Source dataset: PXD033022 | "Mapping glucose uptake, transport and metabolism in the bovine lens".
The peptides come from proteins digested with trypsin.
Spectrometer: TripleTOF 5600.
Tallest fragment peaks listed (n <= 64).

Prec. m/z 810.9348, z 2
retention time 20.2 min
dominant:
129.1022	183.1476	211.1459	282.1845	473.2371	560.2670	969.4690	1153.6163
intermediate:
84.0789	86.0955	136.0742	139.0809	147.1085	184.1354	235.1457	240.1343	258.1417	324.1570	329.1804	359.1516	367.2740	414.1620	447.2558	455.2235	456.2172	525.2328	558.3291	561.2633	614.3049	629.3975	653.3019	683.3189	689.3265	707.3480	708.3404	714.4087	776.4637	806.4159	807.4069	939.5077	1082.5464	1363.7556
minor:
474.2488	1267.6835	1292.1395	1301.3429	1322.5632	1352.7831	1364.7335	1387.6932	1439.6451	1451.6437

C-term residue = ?
That is lysine (K).

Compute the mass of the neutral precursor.
M = (m/z − 1.00728) × 2 = 1619.855 Da.

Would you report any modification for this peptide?
No modification to report.

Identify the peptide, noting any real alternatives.
EKPLALYVFSPNDK - secure, 99%

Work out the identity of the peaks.
- y4, 473.2371
- y5, 560.2670
- y1-H2O, 129.1022
- y8, 969.4690
- int PL, 211.1459
- int PL-CO, 183.1476
- b2-H2O, 240.1343
- y6, 707.3480
- y7, 806.4159
- y9, 1082.5464
- y3-NH3, 359.1516
- immonium Y, 136.0742
- int SPND, 414.1620
- y4-H2O, 455.2235
- y4-NH3, 456.2172
- b2, 258.1417
- int PLALY, 558.3291
- y6-H2O, 689.3265
- immonium L/I, 86.0955

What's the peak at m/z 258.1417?
The signal at m/z 258.1417 corresponds to b2, namely the first 2 residues (EK), charge 1+.

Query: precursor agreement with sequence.
Theoretical m/z = 810.9352, thus error = -0.5 ppm.

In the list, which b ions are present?
b2.

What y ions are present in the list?
y4, y5, y6, y7, y8 and y9.